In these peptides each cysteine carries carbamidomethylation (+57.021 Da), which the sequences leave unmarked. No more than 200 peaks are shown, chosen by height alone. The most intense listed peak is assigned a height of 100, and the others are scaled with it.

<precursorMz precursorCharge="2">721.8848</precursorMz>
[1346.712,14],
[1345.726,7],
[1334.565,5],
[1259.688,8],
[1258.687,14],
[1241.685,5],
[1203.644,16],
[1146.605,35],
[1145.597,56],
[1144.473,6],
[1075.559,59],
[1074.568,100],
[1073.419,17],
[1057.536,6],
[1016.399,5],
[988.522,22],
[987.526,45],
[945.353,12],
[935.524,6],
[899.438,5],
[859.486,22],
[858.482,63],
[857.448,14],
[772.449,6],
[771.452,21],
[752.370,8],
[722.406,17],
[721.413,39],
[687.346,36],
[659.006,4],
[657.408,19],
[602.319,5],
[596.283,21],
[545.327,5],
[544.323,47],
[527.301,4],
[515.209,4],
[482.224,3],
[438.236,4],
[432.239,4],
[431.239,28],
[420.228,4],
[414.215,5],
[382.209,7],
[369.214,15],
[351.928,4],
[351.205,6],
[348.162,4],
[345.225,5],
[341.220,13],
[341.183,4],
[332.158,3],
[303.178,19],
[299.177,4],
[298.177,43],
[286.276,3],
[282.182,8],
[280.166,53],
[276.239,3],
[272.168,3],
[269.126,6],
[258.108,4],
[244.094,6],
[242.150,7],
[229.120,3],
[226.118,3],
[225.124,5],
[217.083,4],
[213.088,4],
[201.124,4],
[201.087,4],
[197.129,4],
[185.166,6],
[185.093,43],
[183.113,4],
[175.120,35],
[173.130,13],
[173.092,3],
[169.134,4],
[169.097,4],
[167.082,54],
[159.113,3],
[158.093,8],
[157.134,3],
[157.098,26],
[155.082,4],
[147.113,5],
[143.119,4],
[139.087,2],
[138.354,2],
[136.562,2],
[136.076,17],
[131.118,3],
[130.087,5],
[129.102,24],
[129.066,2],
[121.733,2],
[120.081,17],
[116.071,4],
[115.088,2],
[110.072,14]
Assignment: PSLASESNLLQQR
How sure: high, 99%
Competing matches: none
Elemental formula: C60H103N19O22 | Explained intensity: 62% | Bonds covered: 11 of 12 | Protein match: Protein transport protein Sec16B (SEC16B, Q96JE7) | Protein positions: 215-227
Fragment assignments:
- y1, 175.120
- y2, 303.178
- y3, 431.239
- y4, 544.323
- y5, 657.408
- y6, 771.452
- y7, 858.482
- y8, 987.526
- y9, 1074.568
- y10, 1145.597
- y11, 1258.687
- b2, 185.093
- b3, 298.177
- b4, 369.214
- y1-NH3, 158.093
- y3-NH3, 414.215
- y4-NH3, 527.301
- y9-NH3, 1057.536
- b2-H2O, 167.082
- b3-H2O, 280.166
- b4-H2O, 351.205
- b5-H2O, 438.236
- a2, 157.098
- a4, 341.220
- internal-SL-CO, 173.130
- internal-SL-H2O, 183.113
- internal-SL, 201.124
- internal-SE, 217.083
- internal-LQ, 242.150
- y3+i, 432.239
- y4+i, 545.327
- y6+i, 772.449
- y7+i, 859.486
- y8+i, 988.522
- y10+i, 1146.605
- y11+i, 1259.688

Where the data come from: Sample source (organism): Homo sapiens. Enzyme used for proteolysis: trypsin. Fragmentation: HCD.